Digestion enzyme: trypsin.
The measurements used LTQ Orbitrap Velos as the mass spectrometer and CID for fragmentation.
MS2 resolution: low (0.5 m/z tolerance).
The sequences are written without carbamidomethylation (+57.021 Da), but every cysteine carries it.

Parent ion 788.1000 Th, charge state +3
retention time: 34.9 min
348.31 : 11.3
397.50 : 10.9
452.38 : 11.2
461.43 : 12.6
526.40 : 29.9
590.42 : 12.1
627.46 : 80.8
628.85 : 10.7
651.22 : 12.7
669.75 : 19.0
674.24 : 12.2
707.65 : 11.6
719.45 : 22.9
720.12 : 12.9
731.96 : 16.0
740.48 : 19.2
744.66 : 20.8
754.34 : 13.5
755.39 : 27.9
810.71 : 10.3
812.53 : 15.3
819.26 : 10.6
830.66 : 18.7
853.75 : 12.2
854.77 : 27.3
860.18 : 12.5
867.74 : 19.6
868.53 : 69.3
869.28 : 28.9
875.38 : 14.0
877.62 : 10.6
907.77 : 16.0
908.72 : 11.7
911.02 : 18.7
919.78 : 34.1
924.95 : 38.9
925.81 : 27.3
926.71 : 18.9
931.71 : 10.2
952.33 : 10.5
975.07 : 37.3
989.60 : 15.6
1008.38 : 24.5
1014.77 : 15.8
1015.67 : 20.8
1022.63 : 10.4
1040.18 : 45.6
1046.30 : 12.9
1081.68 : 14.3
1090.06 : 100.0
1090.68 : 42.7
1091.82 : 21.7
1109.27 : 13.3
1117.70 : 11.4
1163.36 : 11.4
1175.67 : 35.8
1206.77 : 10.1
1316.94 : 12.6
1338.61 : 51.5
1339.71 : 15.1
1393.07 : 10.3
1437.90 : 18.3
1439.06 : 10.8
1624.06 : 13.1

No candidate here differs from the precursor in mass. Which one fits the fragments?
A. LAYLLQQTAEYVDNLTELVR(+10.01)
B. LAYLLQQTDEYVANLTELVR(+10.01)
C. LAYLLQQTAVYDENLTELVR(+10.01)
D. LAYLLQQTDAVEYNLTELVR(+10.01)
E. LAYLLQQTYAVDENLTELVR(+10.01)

(B)

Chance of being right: 0.99
Annotation: 348.31: b3 | 397.50: y3 | 461.43: b4 | 526.40: y4 | 627.46: y5 | 719.45: b12^2 | 740.48: y6 | 868.53: b15^2 | 931.71: b8 | 1008.38: y17^2 | 1040.18: b18^2 | 1090.06: y18^2 or b19^2 | 1175.67: b10 | 1338.61: b11 | 1339.71: b11 13C | 1437.90: b12 | 1439.06: b12 13C